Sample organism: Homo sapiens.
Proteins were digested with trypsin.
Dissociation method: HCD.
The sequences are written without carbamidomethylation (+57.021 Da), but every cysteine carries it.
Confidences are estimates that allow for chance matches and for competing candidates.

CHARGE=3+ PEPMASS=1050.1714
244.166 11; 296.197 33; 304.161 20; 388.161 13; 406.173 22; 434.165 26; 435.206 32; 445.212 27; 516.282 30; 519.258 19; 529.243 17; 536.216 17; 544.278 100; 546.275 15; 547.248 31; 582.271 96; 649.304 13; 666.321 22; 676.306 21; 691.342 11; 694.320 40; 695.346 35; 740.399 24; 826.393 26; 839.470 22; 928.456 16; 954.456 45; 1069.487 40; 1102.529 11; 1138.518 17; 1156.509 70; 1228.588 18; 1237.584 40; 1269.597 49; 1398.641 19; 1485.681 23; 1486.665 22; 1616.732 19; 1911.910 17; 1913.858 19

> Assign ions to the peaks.
int. VPV (296.197); y2 (304.161); a5 (406.173); b5 (434.165); y3 (435.206); a6 (519.258); b6-H2O (529.243); int. PPSYV (544.278); b6 (547.248); y4 (582.271); a7 (666.321); b7-H2O (676.306); b7 (694.320); y5 (695.346); y6 (826.393); y7 (954.456); y8 (1069.487); b11 (1138.518); y9 (1156.509); b12 (1237.584); y10 (1269.597); y11 (1398.641); y12 (1485.681); y13 (1616.732); y16 (1911.910)

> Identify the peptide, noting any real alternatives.
N(+0.98)GGGFLFPPSYVPVVMSELSDQMIFMER 99%

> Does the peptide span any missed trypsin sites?
Count: 0.

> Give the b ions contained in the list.
b5, b6, b7, b11 and b12.

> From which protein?
UDP-glucuronosyltransferase 2B15 (UGT2B15, P54855), residues 184 to 211; number of other genes with the same peptide: 1.

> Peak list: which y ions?
y2, y3, y4, y5, y6, y7, y8, y9, y10, y11, y12, y13 and y16.